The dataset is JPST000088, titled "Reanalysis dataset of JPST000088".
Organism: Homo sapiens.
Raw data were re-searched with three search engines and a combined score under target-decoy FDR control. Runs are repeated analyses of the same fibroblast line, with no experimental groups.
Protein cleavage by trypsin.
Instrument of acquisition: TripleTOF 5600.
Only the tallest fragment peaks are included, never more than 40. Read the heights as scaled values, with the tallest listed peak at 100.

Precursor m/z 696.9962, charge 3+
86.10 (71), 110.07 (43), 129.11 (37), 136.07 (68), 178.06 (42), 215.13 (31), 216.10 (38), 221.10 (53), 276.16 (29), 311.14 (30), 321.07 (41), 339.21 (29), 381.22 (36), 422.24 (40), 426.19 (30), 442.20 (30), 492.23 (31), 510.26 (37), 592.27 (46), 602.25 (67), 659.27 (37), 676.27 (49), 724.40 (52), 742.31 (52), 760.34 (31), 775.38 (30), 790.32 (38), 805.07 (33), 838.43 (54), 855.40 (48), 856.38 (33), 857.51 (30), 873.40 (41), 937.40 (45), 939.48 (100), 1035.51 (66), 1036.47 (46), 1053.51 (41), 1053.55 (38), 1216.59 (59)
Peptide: C(+57.02)C(+57.02)PAIGTLYNTNTLESFK, probability 0.99
Modified residues: carbamidomethylation on C1 and carbamidomethylation on C2
Formula: C90H141N23O30S2
Bonds covered: 10 of 17
Organism: Homo sapiens
Annotation: {"86.10": "L/I immonium", "136.07": "Y immonium", "216.10": "int(NT)", "321.07": "b_2+", "381.22": "y_3+", "510.26": "y_4+", "602.25": "b_5+", "659.27": "b_6+", "724.40": "y_6+", "742.31": "b_7-H2O+", "838.43": "y_7+", "855.40": "b_8-H2O+", "873.40": "b_8+", "939.48": "y_8+", "1035.51": "y_9-H2O+", "1036.47": "b_9+", "1053.51": "y_9+", "1216.59": "y_10+"}